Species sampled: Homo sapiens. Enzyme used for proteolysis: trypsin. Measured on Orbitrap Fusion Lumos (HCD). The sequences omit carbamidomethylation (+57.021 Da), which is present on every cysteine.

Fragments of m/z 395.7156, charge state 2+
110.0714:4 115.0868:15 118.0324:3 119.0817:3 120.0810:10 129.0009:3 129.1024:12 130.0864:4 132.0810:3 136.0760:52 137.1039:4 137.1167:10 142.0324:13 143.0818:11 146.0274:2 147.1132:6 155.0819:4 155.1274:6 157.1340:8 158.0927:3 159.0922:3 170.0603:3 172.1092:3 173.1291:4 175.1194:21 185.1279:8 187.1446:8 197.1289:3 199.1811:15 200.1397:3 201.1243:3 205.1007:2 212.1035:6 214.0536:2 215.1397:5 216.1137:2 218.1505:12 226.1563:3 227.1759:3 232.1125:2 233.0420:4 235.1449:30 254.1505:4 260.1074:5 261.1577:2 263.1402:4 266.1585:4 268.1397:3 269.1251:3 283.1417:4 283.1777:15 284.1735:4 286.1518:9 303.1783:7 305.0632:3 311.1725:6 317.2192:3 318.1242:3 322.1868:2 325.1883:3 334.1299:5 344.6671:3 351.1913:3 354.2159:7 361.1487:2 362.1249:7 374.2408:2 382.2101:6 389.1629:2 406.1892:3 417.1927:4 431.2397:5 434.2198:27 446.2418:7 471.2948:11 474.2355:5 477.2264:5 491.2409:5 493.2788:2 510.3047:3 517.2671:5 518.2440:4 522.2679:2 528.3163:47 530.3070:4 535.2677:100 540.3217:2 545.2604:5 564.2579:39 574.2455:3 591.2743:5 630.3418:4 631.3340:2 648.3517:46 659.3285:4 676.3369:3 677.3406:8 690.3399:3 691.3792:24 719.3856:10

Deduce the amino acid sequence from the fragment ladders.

The precursor appears at m/z 395.7156 with charge 2+; its neutral mass is 789.417 Da.

The y series goes from the C-terminus, and its starting value is water plus a proton (19.018):
y1 175.1194: +156.1016 = R
y2 303.1783: +128.0589 = Q
y3 434.2198: +131.0415 = M
y4 535.2677: +101.0479 = T
y5 648.3517: +113.0840 = L/I
y6 719.3856: +71.0339 = A
How far from the last y ion to MH+? 71.04 = A

The peptide comes out as AAITMQR, calculated mass 789.417 Da. The mass differences alone cannot distinguish L from I.

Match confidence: secure, 99%
Identified fragments: 175.1194 is y1; 303.1783 is y2; 434.2198 is y3; 535.2677 is y4; 268.1397 is y4++; 648.3517 is y5; 719.3856 is y6; 143.0818 is b2; 158.0927 is y1-NH3; 286.1518 is y2-NH3; 417.1927 is y3-NH3; 518.2440 is y4-NH3; 630.3418 is y5-H2O; 351.1913 is y6-H2O++; 115.0868 is a2